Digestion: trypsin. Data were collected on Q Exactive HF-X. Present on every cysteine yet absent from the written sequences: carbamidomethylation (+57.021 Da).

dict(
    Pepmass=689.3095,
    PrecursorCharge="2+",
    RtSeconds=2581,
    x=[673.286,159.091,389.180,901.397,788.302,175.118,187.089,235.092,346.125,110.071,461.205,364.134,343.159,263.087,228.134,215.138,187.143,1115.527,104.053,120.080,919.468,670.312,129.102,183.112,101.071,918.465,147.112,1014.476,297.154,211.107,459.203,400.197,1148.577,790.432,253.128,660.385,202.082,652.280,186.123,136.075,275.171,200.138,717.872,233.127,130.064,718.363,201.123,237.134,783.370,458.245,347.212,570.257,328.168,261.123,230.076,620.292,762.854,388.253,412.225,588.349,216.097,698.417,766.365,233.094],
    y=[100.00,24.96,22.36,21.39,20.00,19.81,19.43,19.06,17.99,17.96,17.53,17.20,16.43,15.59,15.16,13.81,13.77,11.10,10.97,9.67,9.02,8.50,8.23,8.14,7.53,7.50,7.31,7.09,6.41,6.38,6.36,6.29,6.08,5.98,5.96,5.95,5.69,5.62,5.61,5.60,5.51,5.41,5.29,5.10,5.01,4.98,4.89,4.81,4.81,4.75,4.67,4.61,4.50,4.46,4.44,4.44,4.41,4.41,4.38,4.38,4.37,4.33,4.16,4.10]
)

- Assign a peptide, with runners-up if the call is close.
  MMTLLDPDNGDR
Match probability: 0.99

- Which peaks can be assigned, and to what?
  673.29  y6
901.40  y8
175.12  y1
235.09  a2
346.13  b3-H2O
461.21  y4
364.13  b3
263.09  b2
215.14  TL internal
187.14  TL-CO internal
1115.53  y10
104.05  immonium M
1014.48  y9
459.20  b4-H2O
202.08  DN-CO internal
230.08  DN internal
233.09  MT internal